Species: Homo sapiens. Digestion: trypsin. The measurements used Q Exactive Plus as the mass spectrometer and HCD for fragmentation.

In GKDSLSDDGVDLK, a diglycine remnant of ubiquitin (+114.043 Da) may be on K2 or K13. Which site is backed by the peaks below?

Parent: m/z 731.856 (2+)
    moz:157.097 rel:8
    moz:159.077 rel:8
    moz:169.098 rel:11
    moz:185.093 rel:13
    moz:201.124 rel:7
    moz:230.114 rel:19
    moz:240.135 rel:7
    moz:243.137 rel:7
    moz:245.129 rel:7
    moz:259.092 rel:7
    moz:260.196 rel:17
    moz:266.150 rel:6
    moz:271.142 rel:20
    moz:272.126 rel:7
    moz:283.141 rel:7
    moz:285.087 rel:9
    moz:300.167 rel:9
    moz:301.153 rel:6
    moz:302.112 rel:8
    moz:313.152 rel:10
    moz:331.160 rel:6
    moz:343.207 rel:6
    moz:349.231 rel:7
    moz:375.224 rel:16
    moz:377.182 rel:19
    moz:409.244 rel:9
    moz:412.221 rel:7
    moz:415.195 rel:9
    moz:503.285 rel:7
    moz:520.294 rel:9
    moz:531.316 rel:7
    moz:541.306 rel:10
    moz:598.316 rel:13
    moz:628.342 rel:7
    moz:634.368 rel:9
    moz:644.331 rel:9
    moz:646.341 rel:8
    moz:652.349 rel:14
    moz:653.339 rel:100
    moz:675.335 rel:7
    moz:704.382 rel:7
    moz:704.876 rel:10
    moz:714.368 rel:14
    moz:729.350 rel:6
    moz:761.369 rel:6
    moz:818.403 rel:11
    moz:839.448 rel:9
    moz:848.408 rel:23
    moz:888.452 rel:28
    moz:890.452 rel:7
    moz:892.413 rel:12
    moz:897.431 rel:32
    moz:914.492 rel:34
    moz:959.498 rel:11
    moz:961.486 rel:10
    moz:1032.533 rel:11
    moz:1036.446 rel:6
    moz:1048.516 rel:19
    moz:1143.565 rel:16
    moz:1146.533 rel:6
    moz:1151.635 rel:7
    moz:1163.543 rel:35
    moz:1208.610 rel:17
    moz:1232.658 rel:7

The ions y8 at 848.408, y10 at 1048.516 and y11 at 1163.543 fit K2 and not K13. The modification is located at K2, i.e. GK(gg)DSLSDDGVDLK.

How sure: 99%
Identified fragments: 260.196 -> y2, 272.126 -> int(DGV), 283.141 -> b2-NH3, 300.167 -> b2, 375.224 -> y3, 415.195 -> b3, 531.316 -> y5, 646.341 -> y6, 761.369 -> y7, 848.408 -> y8, 961.486 -> y9, 1048.516 -> y10, 1163.543 -> y11